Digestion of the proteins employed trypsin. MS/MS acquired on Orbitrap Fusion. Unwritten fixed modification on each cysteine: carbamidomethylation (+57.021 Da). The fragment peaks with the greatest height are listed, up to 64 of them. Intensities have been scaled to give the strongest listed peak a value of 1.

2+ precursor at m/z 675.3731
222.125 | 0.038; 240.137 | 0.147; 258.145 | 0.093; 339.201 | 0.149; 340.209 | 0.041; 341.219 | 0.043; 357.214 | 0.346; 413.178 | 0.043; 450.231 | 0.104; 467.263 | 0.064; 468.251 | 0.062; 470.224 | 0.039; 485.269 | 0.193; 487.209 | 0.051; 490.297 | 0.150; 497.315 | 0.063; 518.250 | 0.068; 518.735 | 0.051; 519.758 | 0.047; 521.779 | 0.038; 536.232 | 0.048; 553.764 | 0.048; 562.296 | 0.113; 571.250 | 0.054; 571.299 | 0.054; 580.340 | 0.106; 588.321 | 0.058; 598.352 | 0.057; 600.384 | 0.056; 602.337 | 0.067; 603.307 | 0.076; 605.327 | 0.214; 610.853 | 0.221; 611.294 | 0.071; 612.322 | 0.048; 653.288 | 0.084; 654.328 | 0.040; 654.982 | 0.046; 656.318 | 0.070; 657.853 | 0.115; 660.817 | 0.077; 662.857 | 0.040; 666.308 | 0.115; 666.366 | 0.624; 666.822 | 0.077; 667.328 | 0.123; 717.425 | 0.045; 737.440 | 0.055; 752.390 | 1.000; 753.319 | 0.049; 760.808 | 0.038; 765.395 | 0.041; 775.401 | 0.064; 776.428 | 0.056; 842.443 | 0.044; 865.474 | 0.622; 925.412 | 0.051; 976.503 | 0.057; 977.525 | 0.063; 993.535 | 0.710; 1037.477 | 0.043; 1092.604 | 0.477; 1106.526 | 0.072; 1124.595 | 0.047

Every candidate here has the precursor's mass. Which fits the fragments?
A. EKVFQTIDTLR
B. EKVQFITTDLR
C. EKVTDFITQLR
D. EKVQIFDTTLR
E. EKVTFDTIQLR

D, namely EKVQIFDTTLR. How many b and y ions does each candidate match? 6 for A, 9 for B, 6 for C, 12 for D and 7 for E.

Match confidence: 0.99
Assigned peaks: 240.137 = b2-H2O, 258.145 = b2, 339.201 = b3-H2O, 341.219 = VQI internal, 357.214 = b3, 467.263 = b4-H2O, 468.251 = b4-NH3, 485.269 = b4, 490.297 = y4, 580.340 = b5-H2O, 588.321 = b10^2, 598.352 = b5, 602.337 = y10-NH3^2, 605.327 = y5, 610.853 = y10^2, 666.366 = p-H2O^2, 752.390 = y6, 842.443 = b7-H2O, 865.474 = y7, 976.503 = y8-NH3, 993.535 = y8, 1092.604 = y9